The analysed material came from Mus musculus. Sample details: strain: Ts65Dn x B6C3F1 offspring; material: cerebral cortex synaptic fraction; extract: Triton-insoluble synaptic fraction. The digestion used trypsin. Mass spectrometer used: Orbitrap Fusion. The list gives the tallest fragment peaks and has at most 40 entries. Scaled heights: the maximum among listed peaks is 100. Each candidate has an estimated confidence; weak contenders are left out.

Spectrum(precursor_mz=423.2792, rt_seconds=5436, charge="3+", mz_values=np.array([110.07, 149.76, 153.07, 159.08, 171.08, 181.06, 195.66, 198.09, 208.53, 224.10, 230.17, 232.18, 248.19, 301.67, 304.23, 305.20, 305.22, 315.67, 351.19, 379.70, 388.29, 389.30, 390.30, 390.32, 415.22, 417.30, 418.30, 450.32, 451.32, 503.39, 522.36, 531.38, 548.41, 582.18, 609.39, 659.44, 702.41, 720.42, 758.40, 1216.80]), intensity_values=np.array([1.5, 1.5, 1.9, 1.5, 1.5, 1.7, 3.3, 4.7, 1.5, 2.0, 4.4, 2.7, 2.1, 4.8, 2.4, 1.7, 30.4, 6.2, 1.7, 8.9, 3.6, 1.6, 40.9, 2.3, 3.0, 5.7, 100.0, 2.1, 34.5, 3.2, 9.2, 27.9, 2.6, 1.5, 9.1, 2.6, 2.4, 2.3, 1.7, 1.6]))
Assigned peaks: internal AS at 159.08, y3++ at 305.20, intact tag at 305.22, a1 at 390.30, b1 at 418.30, y1 at 451.32, y2 at 522.36, y3 at 609.39, b4 at 659.44
Possible identities:
1. [TMTpro]-LVAASAK[TMTpro]	0.80
2. other	0.20
Measured neutral mass: 1266.816 Da